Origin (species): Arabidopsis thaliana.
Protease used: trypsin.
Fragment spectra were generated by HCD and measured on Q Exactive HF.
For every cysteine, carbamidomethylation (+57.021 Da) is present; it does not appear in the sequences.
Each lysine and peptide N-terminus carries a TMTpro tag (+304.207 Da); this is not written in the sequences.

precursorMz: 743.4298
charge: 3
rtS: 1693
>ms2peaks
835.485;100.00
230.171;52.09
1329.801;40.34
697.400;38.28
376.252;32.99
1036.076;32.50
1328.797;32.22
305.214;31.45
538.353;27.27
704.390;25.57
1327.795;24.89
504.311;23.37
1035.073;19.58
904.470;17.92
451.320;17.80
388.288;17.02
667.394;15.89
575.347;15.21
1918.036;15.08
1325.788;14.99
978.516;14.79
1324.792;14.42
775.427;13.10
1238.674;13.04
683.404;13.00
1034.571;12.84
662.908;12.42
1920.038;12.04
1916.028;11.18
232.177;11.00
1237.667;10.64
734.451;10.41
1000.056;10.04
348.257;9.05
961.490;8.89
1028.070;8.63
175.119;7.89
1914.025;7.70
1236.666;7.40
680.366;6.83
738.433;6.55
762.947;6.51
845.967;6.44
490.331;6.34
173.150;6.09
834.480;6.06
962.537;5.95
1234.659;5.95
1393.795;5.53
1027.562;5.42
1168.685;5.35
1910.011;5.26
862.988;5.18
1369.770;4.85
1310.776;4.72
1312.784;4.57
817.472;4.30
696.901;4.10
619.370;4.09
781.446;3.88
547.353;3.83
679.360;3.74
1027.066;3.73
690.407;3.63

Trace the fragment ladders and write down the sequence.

Precursor m/z 743.4298 at 3+ works out to 2227.268 Da neutral mass.

y series | from C-terminus | start H2O + H+ (19.018):
y1 451.320: +432.302 = K(+304.21)
y2 538.353: +87.033 = S
y3 667.394: +129.041 = E
y4 738.433: +71.039 = A
y5 835.485: +97.052 = P
Gap between the last y ion and the whole peptide (MH+): 1392.79 = a gap that this step does not resolve

Reading the b ions from the N-terminus, with a proton (1.007) as the start:
b1 376.252: +375.245 = A with the terminal +304.21
b2 504.311: +128.059 = Q
b3 575.347: +71.036 = A
b4 704.390: +129.043 = E
b5 775.427: +71.037 = A
b6 904.470: +129.043 = E
b7 961.490: +57.020 = G
b8 1393.795: +432.305 = K(+304.21)

AQAEAEGKPAESK, calculated mass 2227.263 Da, is the peptide that was matched.

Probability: 0.99
Peak identities: 451.320 = y1, 538.353 = y2, 667.394 = y3, 738.433 = y4, 835.485 = y5, 662.908 = y7^2, 762.947 = y9^2, 862.988 = y11^2, 376.252 = b1, 504.311 = b2, 575.347 = b3, 704.390 = b4, 775.427 = b5, 904.470 = b6, 961.490 = b7, 1393.795 = b8, 697.400 = b8^2, 781.446 = b10^2, 845.967 = b11^2, 817.472 = y5-18, 348.257 = a1, 547.353 = a3, 490.331 = int. GK, 619.370 = int. EGK, 690.407 = int. AEGK, 305.214 = intact tag